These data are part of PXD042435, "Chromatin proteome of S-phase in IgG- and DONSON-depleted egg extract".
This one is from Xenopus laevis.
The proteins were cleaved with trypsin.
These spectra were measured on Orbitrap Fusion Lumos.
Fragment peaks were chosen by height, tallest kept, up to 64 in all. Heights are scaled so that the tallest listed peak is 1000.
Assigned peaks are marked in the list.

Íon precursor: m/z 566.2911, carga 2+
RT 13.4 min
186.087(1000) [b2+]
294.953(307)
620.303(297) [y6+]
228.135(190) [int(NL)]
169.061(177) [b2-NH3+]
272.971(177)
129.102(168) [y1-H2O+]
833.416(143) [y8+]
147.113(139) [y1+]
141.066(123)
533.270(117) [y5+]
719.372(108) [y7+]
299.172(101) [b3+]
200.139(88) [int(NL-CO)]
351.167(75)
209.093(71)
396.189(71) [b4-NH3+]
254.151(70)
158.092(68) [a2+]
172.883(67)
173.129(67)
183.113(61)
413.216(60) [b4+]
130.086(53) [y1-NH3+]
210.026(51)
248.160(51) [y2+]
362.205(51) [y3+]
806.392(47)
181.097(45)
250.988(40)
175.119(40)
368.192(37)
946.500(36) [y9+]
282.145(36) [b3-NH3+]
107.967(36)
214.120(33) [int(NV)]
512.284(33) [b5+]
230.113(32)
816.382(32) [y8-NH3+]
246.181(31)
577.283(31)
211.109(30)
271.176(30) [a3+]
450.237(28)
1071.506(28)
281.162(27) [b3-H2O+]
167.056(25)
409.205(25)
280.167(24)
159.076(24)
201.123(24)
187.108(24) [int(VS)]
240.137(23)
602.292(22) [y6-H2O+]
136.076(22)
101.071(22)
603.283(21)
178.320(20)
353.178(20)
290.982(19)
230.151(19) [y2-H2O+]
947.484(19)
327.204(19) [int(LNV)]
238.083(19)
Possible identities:
- ANLNVSGNNTK [firm, 99%]
Modified residues: none
Molecular formula: C45H78N16O18
Intensity explained: 64%
Bond coverage: 8 of 10
Measured neutral mass: 1130.568 Da
Order taken from the database: A1-N2, G7-N8